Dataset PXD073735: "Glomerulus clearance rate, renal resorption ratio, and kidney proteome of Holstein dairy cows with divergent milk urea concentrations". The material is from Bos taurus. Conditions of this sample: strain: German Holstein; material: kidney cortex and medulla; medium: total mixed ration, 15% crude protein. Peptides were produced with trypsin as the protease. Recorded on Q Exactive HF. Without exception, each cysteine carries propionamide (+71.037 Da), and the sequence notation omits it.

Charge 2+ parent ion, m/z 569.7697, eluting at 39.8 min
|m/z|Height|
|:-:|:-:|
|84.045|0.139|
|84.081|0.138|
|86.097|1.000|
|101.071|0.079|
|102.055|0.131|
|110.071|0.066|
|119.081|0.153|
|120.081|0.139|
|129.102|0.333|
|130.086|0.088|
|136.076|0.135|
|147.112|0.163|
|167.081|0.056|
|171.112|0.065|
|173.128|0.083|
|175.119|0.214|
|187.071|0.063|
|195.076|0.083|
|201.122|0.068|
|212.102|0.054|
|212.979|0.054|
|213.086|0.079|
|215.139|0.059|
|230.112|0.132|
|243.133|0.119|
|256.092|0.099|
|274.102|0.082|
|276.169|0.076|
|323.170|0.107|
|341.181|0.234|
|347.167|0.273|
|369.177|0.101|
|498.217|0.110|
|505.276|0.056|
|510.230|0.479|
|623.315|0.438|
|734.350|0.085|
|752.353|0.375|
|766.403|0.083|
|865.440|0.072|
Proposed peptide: EGSLELYGDR
Assignment confidence: high, 99%
Modified residues: none
Monoisotopic mass: 1137.5302 Da
Share of listed intensity explained: 65%
Bond coverage: 7 of 9
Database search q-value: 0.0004
Species: Bos taurus
Order not fixed by the main ion series: E1-G2, G8-D9
Annotated peaks: y1 at 175.119 | y3 at 347.167 | y4 at 510.230 | y5 at 623.315 | y6 at 752.353 | y7 at 865.440 | b2 at 187.071 | b3 at 274.102 | y6-H2O at 734.350 | b3-H2O at 256.092 | b4-H2O at 369.177 | b5-H2O at 498.217 | a1 at 102.055 | int SL-CO at 173.128 | int SL at 201.122 | int LE-CO at 215.139 | int LE at 243.133 | E-H2O immonium at 84.045 | L/I immonium at 86.097 | Y immonium at 136.076